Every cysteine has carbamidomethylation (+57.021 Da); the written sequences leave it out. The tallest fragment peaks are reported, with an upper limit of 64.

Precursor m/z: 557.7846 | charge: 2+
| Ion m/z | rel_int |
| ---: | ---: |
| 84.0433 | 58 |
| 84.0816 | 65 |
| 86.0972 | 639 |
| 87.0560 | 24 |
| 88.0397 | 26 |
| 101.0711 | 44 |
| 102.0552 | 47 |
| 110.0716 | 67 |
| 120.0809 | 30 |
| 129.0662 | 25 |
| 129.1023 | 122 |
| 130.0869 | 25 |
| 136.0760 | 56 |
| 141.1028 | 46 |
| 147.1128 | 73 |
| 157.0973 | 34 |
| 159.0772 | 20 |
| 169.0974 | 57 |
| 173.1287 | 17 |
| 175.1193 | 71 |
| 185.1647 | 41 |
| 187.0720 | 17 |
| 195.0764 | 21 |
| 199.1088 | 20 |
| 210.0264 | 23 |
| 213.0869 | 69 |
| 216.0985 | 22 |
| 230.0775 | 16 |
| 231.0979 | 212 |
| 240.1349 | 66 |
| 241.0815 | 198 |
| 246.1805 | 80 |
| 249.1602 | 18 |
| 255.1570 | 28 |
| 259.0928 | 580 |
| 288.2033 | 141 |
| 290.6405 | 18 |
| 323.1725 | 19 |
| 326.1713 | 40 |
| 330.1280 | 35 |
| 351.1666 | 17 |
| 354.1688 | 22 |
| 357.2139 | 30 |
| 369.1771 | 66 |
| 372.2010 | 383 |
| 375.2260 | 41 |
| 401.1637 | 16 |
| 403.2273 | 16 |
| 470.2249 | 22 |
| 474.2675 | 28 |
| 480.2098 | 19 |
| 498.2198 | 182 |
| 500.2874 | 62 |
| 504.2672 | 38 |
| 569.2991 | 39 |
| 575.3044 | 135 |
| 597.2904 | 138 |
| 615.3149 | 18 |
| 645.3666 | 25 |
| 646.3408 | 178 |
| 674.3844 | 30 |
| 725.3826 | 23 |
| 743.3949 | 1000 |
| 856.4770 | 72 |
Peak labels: {"y(1) +K": 147.11, "y(2) +V": 246.18, "y(3) +E": 375.23, "y(4) +E": 504.27, "y(5) +A": 575.30, "y(6) +A": 646.34, "y(7) +P": 743.39, "y(7)^2": 372.20, "y(8) +I": 856.48, "b(2) +EE": 259.09, "y(1)-H2O": 129.10, "y(1)-NH3": 130.09, "y(3)-H2O": 357.21, "y(7)-H2O": 725.38, "b(2)-H2O": 241.08, "b(3)-H2O": 354.17, "a(1)": 102.06, "a(2)": 231.10, "int. PA-CO": 141.10, "int. PA": 169.10, "int. PAA": 240.13, "int. AEE": 330.13, "int. PAAE": 369.18, "int. PAAEE": 498.22, "int. PAAEEV": 597.29, "imm. E-H2O": 84.04, "imm. K-NH3": 84.08, "imm. L/I": 86.10}
Possible peptides:
* EEIPAAEEVK (prob. 99%)
Calculated mass: 1113.5554 Da
Intensity explained: 79%
Bonds covered: 8 of 9
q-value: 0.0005
Organism: Sordaria macrospora
Termini: one end was not made by the enzyme

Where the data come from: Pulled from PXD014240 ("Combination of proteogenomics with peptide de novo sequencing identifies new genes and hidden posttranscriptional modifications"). The sample originates from Sordaria macrospora. Proteogenomics study refining the genome annotation of the model fungus Sordaria macrospora by combining database searches, six-frame translation and de novo peptide sequencing. Wild-type mycelium was grown in different media (BMM, CM, SWG) and for different times (2 to 7 days) to cover developmental and physiological states, including detection of A-to-I RNA editing events. Sample conditions: strain: R19027 (wild type); genotype: wild type; genome: PRJNA391581; material: mycelium; time: 7 days; medium: BMM liquid medium; method: trypsin digestion, pH 8. The peptides come from proteins digested with trypsin.